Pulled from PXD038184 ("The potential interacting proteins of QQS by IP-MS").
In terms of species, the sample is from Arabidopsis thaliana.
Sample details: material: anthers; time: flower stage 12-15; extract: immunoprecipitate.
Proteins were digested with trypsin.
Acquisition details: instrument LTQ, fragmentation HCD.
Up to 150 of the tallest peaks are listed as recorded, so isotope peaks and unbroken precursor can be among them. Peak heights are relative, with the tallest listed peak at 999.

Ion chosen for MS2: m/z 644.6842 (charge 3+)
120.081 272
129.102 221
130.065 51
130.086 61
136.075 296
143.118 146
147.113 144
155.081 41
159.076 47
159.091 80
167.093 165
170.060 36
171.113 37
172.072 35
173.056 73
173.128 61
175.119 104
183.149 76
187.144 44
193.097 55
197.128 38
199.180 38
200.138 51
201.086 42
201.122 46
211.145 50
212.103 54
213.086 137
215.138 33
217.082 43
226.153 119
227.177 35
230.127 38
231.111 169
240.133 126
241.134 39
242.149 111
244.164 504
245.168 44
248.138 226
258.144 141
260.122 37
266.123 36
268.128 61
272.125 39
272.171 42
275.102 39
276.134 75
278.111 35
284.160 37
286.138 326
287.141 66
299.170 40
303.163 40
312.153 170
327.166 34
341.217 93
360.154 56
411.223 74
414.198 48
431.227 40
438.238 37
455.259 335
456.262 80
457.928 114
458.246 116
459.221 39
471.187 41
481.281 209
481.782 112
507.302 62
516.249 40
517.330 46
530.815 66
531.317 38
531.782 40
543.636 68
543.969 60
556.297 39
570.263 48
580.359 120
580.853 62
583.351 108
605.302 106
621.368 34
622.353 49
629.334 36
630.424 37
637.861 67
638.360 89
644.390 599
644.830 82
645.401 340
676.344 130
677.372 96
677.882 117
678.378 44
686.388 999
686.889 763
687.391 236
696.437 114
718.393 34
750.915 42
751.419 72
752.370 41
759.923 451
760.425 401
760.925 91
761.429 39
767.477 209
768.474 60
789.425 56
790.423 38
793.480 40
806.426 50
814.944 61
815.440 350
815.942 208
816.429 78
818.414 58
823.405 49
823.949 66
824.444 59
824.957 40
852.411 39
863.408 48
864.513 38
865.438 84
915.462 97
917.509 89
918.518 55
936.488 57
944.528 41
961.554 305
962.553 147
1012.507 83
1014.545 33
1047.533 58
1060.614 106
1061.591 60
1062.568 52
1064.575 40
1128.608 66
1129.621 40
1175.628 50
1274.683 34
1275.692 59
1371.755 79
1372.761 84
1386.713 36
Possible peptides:
  DGIQFPDVVH(cam)ALKPNPK (highly likely)
Mods: carbamidomethylation on H10; Chemical formula: C88H138N24O25; Calculated monoisotopic mass: 1931.0265 Da; Precursor mass error: +2.2 ppm; Matched intensity: 62%; Bonds covered: 13 of 16; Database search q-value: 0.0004; Measured neutral mass: 1931.031 Da; Order not fixed by the main ion series: D1-G2, D7-V8, P14-N15
Explained peaks:
147.113 y_1
244.164 y_2
455.259 y_4
583.351 y_5
696.437 y_6
767.477 y_7
961.554 y_8
481.281 y_8^2+
1060.614 y_9
530.815 y_9^2+
637.861 y_11^2+
1371.755 y_12
686.388 y_12^2+
759.923 y_13^2+
823.949 y_14^2+
173.056 b_2
286.138 b_3
414.198 b_4
129.102 y_1-18
130.086 y_1-17
226.153 y_2-18
438.238 y_4-17
944.528 y_8-17
677.882 y_12-17^2+
750.915 y_13-18^2+
814.944 y_14-18^2+
815.440 y_14-17^2+
268.128 b_3-18
258.144 a_3
143.118 internal-GI-28
171.113 internal-GI
212.103 internal-PN
213.086 internal-PD
242.149 internal-IQ
248.138 internal-QF-28
266.123 internal-H(cam)A
276.134 internal-QF
299.170 internal-GIQ
312.153 internal-PDV
360.154 internal-FPD
411.223 internal-PDVV
459.221 internal-FPDV
507.302 internal-H(cam)ALK
605.302 internal-PDVVH(cam)
120.081 imm(F)
245.168 y_2 isotope
287.141 b_3 isotope
456.262 y_4 isotope
481.782 y_8^2+ isotope
531.317 y_9^2+ isotope
638.360 y_11^2+ isotope
678.378 y_12-17^2+ isotope
686.889 y_12^2+ isotope
687.391 y_12^2+ 2nd isotope
751.419 y_13-18^2+ isotope
760.425 y_13^2+ isotope
760.925 y_13^2+ 2nd isotope
761.429 y_13^2+ 3rd isotope
768.474 y_7 isotope
815.942 y_14-17^2+ isotope
824.444 y_14^2+ isotope
962.553 y_8 isotope
1372.761 y_12 isotope